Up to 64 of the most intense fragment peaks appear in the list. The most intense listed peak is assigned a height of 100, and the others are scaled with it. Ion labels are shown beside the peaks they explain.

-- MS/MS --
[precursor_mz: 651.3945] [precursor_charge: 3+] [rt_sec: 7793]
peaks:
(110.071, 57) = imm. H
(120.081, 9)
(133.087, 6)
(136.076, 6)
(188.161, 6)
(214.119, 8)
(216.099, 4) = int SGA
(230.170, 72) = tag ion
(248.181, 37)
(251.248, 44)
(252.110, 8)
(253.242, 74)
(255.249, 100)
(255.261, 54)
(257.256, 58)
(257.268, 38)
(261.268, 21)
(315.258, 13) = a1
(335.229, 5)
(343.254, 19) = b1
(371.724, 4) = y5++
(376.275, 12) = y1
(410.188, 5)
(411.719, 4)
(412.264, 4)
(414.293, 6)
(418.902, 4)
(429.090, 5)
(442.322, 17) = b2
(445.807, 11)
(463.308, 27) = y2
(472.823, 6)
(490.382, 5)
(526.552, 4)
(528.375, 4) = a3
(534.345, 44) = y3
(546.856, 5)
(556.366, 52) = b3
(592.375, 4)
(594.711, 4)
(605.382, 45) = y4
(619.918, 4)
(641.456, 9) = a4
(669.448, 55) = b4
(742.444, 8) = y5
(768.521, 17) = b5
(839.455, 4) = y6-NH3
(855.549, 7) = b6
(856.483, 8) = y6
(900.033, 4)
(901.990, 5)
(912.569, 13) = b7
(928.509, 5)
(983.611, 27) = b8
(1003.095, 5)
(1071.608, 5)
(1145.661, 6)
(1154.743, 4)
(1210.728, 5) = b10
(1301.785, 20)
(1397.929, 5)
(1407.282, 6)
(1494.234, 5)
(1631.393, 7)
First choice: (tmt)-IVNIVSGALNHAASK(tmt) - 99%
PTMs: a TMT 6/10/11-plex tag on the N-terminus and a TMT 6/10/11-plex tag on K15
Backbone bonds with an ion: 14 of 14
Source protein: Serine--tRNA ligase, cytoplasmic (A0A3Q2ECX2)
Protein's organism: Cyprinodon variegatus
Measured neutral mass: 1951.162 Da

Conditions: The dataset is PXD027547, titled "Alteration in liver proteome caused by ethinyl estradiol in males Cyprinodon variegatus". The origin of the sample is Cyprinodon variegatus. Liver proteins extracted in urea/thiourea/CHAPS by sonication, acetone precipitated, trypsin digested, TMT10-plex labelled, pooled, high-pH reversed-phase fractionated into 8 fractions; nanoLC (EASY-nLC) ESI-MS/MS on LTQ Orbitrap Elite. Experimental condition: run type: fraction series; material: liver; sex: male; TMT mix: 5 ethinyl estradiol 100 ng/L pools and 5 solvent control (DMSO) pools; time: 7 days exposure. Protease: trypsin. Acquisition instrument: LTQ Orbitrap Elite.